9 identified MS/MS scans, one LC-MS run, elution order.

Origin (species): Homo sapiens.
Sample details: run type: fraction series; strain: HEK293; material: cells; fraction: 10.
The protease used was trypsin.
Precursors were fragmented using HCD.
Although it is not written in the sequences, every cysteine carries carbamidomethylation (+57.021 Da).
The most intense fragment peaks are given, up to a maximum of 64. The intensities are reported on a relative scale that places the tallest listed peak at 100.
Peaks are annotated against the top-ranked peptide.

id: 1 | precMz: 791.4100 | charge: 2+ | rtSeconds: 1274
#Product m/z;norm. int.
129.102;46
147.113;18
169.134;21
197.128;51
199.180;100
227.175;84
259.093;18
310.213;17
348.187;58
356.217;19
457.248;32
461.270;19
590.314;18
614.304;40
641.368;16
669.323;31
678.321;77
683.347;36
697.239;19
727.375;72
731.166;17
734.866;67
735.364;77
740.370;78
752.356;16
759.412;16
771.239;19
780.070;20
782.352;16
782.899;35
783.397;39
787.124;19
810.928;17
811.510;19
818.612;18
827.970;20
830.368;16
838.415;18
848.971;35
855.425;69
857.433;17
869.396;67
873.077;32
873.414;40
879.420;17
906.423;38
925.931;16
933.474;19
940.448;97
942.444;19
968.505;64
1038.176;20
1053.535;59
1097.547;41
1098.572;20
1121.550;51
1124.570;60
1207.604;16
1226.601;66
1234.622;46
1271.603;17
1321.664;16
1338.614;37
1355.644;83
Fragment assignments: 147.113 y_1 +K, 348.187 y_3 +SN, 461.270 y_4 +I, 590.314 y_5 +E, 855.425 y_7 +QH, 968.505 y_8 +L, 1097.547 y_9 +Q[Deamidated], 1226.601 y_10 +E, 1355.644 y_11 +E, 678.321 y_11++, 734.866 y_12++ +L, 227.175 b_2 +LL, 356.217 b_3 +E, 614.304 b_5 +EQ[Deamidated], 727.375 b_6 +L, 1121.550 b_9 +QHE, 1234.622 b_10 +I, 1321.664 b_11 +S, 129.102 y_1-H2O, 1338.614 y_11-NH3, 669.323 y_11-H2O++, 838.415 b_7-NH3, 199.180 a_2, 782.899 p-NH3++, 259.093 int(EE), 735.364 y_12++ 13C, 783.397 p-NH3++ 13C
Putative peptide: LLEEQ[Deamidated]LQHEISNK - very high, 99%
Mass error: +0.5 ppm | Share of listed intensity explained: 55% | Order not fixed by the main ion series: Q7-H8

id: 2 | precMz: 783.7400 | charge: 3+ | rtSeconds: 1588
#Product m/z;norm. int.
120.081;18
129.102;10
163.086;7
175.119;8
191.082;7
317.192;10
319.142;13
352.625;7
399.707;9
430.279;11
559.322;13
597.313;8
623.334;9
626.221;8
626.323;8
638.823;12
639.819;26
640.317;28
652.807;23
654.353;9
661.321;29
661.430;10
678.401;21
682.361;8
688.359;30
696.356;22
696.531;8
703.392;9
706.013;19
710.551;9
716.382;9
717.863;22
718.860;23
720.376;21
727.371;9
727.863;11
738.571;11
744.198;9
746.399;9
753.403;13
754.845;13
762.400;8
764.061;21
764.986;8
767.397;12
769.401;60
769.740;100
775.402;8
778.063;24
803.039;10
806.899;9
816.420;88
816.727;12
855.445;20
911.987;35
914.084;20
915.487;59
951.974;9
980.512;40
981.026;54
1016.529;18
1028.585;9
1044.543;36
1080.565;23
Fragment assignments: 175.119 y_1 +R, 317.192 y_3 +AA, 430.279 y_4 +L, 559.322 y_5 +E, 688.359 y_6 +E, 816.420 y_7 +Q, 915.487 y_8 +V, 1028.585 y_9 +L, 855.445 y_15++, 911.987 y_16++ +L, 980.512 y_17++ +H, 1044.543 y_19++ +GA, 720.376 y_20+++ +A, 191.082 b_1 +[Carbamyl]-F, 319.142 b_3 +AG, 640.317 b_6 +AHL, 661.321 b_12++, 717.863 b_13++ +L, 767.397 b_14++ +V, 399.707 y_7-H2O++, 652.807 b_12-NH3++, 163.086 a_1, 778.063 p-NH3+++, 120.081 imm(F)
Putative peptide: [Carbamyl]-FAGAHLRPEGQNLVQEELAAR - very high, 99%
Mass error: -0.2 ppm | Share of listed intensity explained: 46% | Order not fixed by the main ion series: R7-N12

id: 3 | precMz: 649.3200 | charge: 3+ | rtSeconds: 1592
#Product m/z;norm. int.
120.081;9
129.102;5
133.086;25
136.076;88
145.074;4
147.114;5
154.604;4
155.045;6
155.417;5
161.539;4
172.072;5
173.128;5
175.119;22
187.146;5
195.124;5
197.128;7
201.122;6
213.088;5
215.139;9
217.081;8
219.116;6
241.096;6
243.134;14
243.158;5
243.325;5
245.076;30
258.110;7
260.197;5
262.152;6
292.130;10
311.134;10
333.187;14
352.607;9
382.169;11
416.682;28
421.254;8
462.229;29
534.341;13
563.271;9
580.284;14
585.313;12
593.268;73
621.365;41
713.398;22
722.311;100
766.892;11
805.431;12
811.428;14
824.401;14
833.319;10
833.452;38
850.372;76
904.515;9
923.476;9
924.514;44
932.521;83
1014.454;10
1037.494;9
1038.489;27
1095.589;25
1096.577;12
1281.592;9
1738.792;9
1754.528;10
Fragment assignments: 175.119 y_1 +R, 262.152 y_2 +S, 333.187 y_3 +A, 462.229 y_4 +E, 593.268 y_5 +M, 722.311 y_6 +E, 850.372 y_7 +Q, 421.254 b_4, 534.341 b_5 +L, 621.365 b_6 +S, 833.452 b_8 +PD, 932.521 b_9 +V, 1095.589 b_10 +Y, 416.682 y_7-H2O++, 173.128 int(LS-CO), 201.122 int(LS), 213.088 int(PD), 258.110 int(QE), 292.130 int(YQ), 136.076 imm(Y)
Putative peptide: GILHLSPDVYQEMEASR isolated at M+1 - high, 90%
Share of listed intensity explained: 59% | Order not fixed by the main ion series: G1-H4, P7-D8

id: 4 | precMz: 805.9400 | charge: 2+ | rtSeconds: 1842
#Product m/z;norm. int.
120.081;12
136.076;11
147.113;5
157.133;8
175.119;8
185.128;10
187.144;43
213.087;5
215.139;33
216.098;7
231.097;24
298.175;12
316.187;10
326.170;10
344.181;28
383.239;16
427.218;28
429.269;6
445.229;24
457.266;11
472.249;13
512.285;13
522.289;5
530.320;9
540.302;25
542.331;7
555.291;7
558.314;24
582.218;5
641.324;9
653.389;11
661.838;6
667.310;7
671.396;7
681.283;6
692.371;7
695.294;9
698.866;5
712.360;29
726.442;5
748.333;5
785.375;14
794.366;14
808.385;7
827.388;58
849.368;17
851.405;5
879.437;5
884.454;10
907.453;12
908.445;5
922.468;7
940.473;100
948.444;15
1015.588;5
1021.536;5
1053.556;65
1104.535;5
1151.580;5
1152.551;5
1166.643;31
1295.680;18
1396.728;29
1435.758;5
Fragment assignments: 147.113 y_1 +K, 383.239 y_3 +HV, 512.285 y_4 +E, 641.324 y_5 +Q[Deamidated], 712.360 y_6 +A, 827.388 y_7 +D, 940.473 y_8 +L, 1053.556 y_9 +I, 1166.643 y_10 +L, 1295.680 y_11 +E, 1396.728 y_12 +T, 698.866 y_12++, 215.139 b_2 +TL, 316.187 b_3 +T, 445.229 b_4 +E, 558.314 b_5 +L, 671.396 b_6 +I, 922.468 y_8-H2O, 298.175 b_3-H2O, 427.218 b_4-H2O, 540.302 b_5-H2O, 653.389 b_6-H2O, 187.144 a_2, 530.320 a_5, 213.087 int(TE-H2O), 231.097 int(TE), 326.170 int(LTE-H2O), 344.181 int(LTE), 457.266 int(LTEL)
Putative peptide: TLTELILDAQ[Deamidated]EHVK - very high, 99%
Mass error: +5.7 ppm | Share of listed intensity explained: 71% | Order not fixed by the main ion series: T1-L2, H12-V13

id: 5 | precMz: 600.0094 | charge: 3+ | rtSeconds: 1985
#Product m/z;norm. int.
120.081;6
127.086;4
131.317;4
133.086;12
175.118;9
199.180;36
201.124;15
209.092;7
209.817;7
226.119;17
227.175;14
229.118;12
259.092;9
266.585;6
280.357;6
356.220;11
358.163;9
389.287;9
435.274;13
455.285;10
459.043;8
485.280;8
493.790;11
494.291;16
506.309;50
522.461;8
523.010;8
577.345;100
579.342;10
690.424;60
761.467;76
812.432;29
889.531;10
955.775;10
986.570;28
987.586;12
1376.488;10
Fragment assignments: 175.118 y_1 +R, 435.274 y_3 +FL, 506.309 y_4 +A, 577.345 y_5 +A, 690.424 y_6 +L, 761.467 y_7 +A, 889.531 y_8 +Q, 986.570 y_9 +P, 493.790 y_9++, 227.175 b_2 +LL, 356.220 b_3 +Q[Deamidated], 455.285 b_4 +V, 812.432 b_7 +VEE, 485.280 y_9-NH3++, 199.180 a_2, 201.124 int(Q[Deamidated]V-CO), 226.119 int(PQ), 229.118 int(Q[Deamidated]V), 259.092 int(EE), 358.163 int(VEE), 120.081 imm(F)
Putative peptide: LLQ[Deamidated]VVEEPQALAAFLR - very high, 99%
Mass error: +1.5 ppm | Share of listed intensity explained: 79% | Order not fixed by the main ion series: V5-E7, F14-L15

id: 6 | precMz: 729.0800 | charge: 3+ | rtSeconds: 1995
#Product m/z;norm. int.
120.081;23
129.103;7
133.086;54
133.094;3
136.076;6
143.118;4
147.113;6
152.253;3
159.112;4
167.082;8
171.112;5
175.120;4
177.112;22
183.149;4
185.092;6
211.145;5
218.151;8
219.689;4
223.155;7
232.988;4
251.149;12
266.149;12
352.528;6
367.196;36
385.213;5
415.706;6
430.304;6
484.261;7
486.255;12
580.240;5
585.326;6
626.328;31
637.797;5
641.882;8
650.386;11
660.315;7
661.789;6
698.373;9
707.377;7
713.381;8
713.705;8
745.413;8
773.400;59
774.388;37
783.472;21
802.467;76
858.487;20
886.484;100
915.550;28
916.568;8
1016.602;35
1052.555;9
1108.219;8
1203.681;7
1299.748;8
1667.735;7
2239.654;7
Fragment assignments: 147.113 y_1 +K, 218.151 y_2 +A, 159.112 y_3++ +V, 430.304 y_4 +L, 802.467 y_8, 915.550 y_9 +L, 1016.602 y_10 +T, 1299.748 y_13 +PSV, 650.386 y_13++, 251.149 b_2 +HL, 626.328 b_5 +FID, 773.400 b_6 +F, 886.484 b_7 +L, 585.326 b_10++ +PSV, 129.103 y_1-H2O, 1052.555 b_9-H2O, 223.155 a_2, 858.487 a_7, 143.118 int(LG-CO), 167.082 int(PS-H2O), 171.112 int(LG), 183.149 int(LP-CO), 185.092 int(PS), 211.145 int(LP), 120.081 imm(F)
Putative peptide: HLFIDFLPSVTLGDTVLVAK - very high, 99%
Mass error: -0.6 ppm | Share of listed intensity explained: 58% | Order not fixed by the main ion series: H1-L2, F3-D5, P8-V10, G13-V16

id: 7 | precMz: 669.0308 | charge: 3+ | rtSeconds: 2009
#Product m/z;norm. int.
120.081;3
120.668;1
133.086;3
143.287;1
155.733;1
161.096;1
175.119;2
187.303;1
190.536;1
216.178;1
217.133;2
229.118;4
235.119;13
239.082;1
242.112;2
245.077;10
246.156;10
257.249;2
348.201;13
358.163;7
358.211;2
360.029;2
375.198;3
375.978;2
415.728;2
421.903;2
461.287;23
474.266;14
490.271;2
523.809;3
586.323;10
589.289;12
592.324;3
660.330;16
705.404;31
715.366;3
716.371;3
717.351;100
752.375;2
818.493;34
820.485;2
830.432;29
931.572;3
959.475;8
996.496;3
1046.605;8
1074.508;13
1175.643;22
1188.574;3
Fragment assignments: 175.119 y_1 +R, 246.156 y_2 +A, 375.198 y_3 +Q[Deamidated], 474.266 y_4 +V, 589.289 y_5 +D, 660.330 y_6 +A, 717.351 y_7 +G, 830.432 y_8 +I, 415.728 y_8++, 959.475 y_9 +E, 1074.508 y_10 +D, 235.119 b_2 +PH, 348.201 b_3 +I, 461.287 b_4 +I, 705.404 b_6 +PF, 818.493 b_7 +I, 931.572 b_8 +L, 1046.605 b_9 +D, 523.809 b_9++, 1175.643 b_10 +E, 715.366 y_13-H2O++, 229.118 int(LD), 245.077 int(DE), 358.163 int(LDE), 358.211 int(IPF), 586.323 int(PFILD), 120.081 imm(F)
Putative peptide: PHIIPFILDEIGADVQ[Deamidated]AR - very high, 99%
Mass error: +1.3 ppm | Share of listed intensity explained: 90% | Order not fixed by the main ion series: P1-H2, P5-F6

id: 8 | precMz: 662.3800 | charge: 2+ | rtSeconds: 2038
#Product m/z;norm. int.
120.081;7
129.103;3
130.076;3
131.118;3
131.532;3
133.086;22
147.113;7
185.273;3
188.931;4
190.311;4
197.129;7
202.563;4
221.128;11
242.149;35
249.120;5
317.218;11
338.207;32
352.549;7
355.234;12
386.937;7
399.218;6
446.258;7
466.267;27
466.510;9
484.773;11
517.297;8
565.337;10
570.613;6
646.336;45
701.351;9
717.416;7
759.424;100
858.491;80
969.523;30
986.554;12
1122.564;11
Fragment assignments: 147.113 y_1 +K, 317.218 y_3 +GL, 446.258 y_4 +E, 517.297 y_5 +A, 646.336 y_6 +E, 759.424 y_7 +I, 858.491 y_8 +V, 986.554 y_9 +Q, 338.207 b_3 +[Gln->pyro-Glu]-QIL, 466.267 b_4 +Q, 565.337 b_5 +V, 129.103 y_1-H2O, 969.523 y_9-NH3, 484.773 y_9-H2O++, 197.129 a_2, 242.149 int(LQ), 355.234 int(ILQ)
Putative peptide: [Gln->pyro-Glu]-QILQVIEAEGLK - very high, 99%
Mass error: +0.7 ppm | Share of listed intensity explained: 77% | Order not fixed by the main ion series: Q1-L3, G10-L11

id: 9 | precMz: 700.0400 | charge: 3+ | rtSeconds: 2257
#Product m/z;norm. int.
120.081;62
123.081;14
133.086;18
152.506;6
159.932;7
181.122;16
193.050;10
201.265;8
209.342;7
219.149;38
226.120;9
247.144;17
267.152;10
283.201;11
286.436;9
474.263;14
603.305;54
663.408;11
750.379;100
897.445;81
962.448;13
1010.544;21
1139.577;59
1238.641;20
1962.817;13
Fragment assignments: 474.263 y_4, 603.305 y_5 +Q[Deamidated], 750.379 y_6 +F, 897.445 y_7 +F, 1010.544 y_8 +L, 1139.577 y_9 +E, 1238.641 y_10 +V, 247.144 b_2 +FV, 219.149 a_2, 226.120 int(PQ), 120.081 imm(F)
Putative peptide: FVSSPQTIVELFFQ[Deamidated]EVAR - high, 90%
Mass error: +9.5 ppm | Share of listed intensity explained: 76% | Order not fixed by the main ion series: F1-V2, S3-I8, E15-R18